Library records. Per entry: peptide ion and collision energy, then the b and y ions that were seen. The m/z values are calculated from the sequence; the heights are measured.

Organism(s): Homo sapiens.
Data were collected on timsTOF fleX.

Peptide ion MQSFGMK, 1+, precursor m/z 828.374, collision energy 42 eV
260.106 : 58 "b2"
278.153 : 80 "y2"
335.175 : 92 "y3"
347.138 : 72 "b3"
482.243 : 72 "y4"
551.228 : 45 "b5"
569.275 : 100 "y5"
682.269 : 31 "b6"
697.334 : 52 "y6"

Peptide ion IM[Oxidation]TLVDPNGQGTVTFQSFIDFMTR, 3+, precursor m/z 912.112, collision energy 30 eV
554.276 : 40 "y4"
574.327 : 71 "b5"
646.311 : 97 "y10^2+"
669.302 : 63 "y5"
689.354 : 100 "b6"
696.834 : 80 "y11^2+"
782.387 : 44 "y6"
1016.487 : 81 "y8"
1130.539 : 58 "y20^2+"
1144.546 : 20 "y9"
1237.605 : 85 "y22^2+"
1392.662 : 51 "y11"
1443.715 : 10 "b14"

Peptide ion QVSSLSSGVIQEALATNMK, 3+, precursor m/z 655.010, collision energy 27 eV
392.196 : 36 "y3"
402.198 : 50 "b4"
493.244 : 35 "y4"
503.255 : 58 "y9^2+"
515.282 : 22 "b5"
559.797 : 64 "y10^2+"
564.281 : 70 "y5"
602.314 : 19 "b6"
677.365 : 55 "y6"
689.346 : 38 "b7"
724.874 : 51 "y14^2+"
746.368 : 70 "b8"
748.402 : 71 "y7"
845.436 : 100 "b9"
877.445 : 62 "y8"
958.520 : 38 "b10"
1005.503 : 18 "y9"
1086.579 : 23 "b11"
1118.587 : 42 "y10"
1215.622 : 32 "b12"
1286.659 : 21 "b13"

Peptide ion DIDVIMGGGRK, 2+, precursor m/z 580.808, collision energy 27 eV
229.118 : 53 "b2"
344.145 : 100 "b3"
360.235 : 54 "y3"
417.257 : 42 "y4"
443.214 : 35 "b4"
474.278 : 59 "y5"
556.298 : 23 "b5"
605.319 : 68 "y6"
718.403 : 45 "y7"
817.471 : 26 "y8"
932.498 : 15 "y9"

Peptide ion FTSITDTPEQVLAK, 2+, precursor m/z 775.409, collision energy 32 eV
218.150 : 24 "y2"
249.123 : 24 "b2"
331.234 : 9 "y3"
336.155 : 41 "b3"
430.302 : 25 "y4"
449.239 : 39 "b4"
550.287 : 50 "b5"
665.314 : 19 "b6"
766.362 : 19 "b7"
784.456 : 100 "y7"
863.415 : 21 "b8"
885.504 : 24 "y8"
992.457 : 23 "b9"
1000.531 : 25 "y9"
1101.579 : 60 "y10"
1120.516 : 17 "b10"
1214.663 : 24 "y11"
1219.584 : 4 "b11"
1301.695 : 37 "y12"
1332.668 : 26 "b12"

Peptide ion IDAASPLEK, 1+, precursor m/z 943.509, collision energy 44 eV
300.155 : 8 "b3"
486.292 : 83 "y4"
555.277 : 89 "b6"
573.324 : 42 "y5"
644.361 : 61 "y6"
668.361 : 32 "b7"
715.398 : 72 "y7"
797.404 : 24 "b8"
830.425 : 100 "y8"

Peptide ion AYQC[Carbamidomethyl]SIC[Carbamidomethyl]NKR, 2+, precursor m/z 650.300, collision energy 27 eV
235.108 : 100 "b2"
577.287 : 66 "y4"
777.404 : 29 "y6"
937.434 : 36 "y7"
1065.493 : 24 "y8"

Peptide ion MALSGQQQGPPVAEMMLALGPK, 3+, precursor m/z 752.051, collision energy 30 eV
316.169 : 45 "b3"
403.201 : 89 "b4"
588.281 : 59 "b6"
598.392 : 60 "y6"
677.367 : 96 "y13^2+"
705.878 : 59 "y14^2+"
716.340 : 61 "b7"
729.433 : 48 "y7"
769.907 : 45 "y15^2+"
844.398 : 58 "b8"
860.473 : 48 "y8"
901.420 : 100 "b9"
969.992 : 92 "y19^2+"
989.516 : 56 "y9"
1060.553 : 32 "y10"
1194.594 : 55 "b12"
1256.674 : 41 "y12"
1265.631 : 46 "b13"
1410.748 : 28 "y14"

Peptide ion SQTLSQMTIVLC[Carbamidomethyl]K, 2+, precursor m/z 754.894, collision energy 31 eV
307.143 : 100 "y2"
317.146 : 65 "b3"
420.228 : 81 "y3"
430.230 : 40 "b4"
519.296 : 42 "y4"
632.380 : 28 "y5"
645.320 : 50 "b6"
733.428 : 65 "y6"
776.361 : 73 "b7"
864.468 : 84 "y7"
877.408 : 81 "b8"
990.492 : 50 "b9"
992.527 : 80 "y8"
1079.559 : 23 "y9"
1192.643 : 8 "y10"
1202.645 : 37 "b11"
1293.691 : 19 "y11"

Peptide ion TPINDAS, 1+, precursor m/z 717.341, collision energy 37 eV
312.192 : 49 "b3"
406.157 : 100 "y4"
426.235 : 71 "b4"
519.241 : 52 "y5"
541.262 : 81 "b5"
612.299 : 59 "b6"
616.294 : 40 "y6"

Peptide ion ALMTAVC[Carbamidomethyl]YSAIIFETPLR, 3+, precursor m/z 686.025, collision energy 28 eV
385.256 : 83 "y3"
486.303 : 74 "y4"
488.254 : 79 "b5"
587.322 : 73 "b6"
615.346 : 85 "y5"
762.414 : 100 "y6"
870.953 : 52 "y15^2+"
875.499 : 49 "y7"
988.583 : 29 "y8"
997.448 : 11 "b9"
1068.485 : 58 "b10"
1146.652 : 51 "y10"
1181.569 : 67 "b11"
1294.653 : 12 "b12"

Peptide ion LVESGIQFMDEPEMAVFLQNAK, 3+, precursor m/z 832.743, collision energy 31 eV
332.193 : 65 "y3"
410.240 : 96 "y7^2+"
460.251 : 41 "y4"
573.336 : 59 "y5"
599.340 : 36 "b6"
624.326 : 78 "y11^2+"
688.848 : 100 "y12^2+"
720.404 : 46 "y6"
727.398 : 45 "b7"
819.472 : 51 "y7"
874.467 : 42 "b8"
890.509 : 62 "y8"
1005.507 : 41 "b9"
1005.987 : 63 "y17^2+"
1021.550 : 21 "y9"
1078.014 : 54 "y19^2+"
1120.534 : 17 "b10"
1150.593 : 47 "y10"
1475.672 : 21 "b13"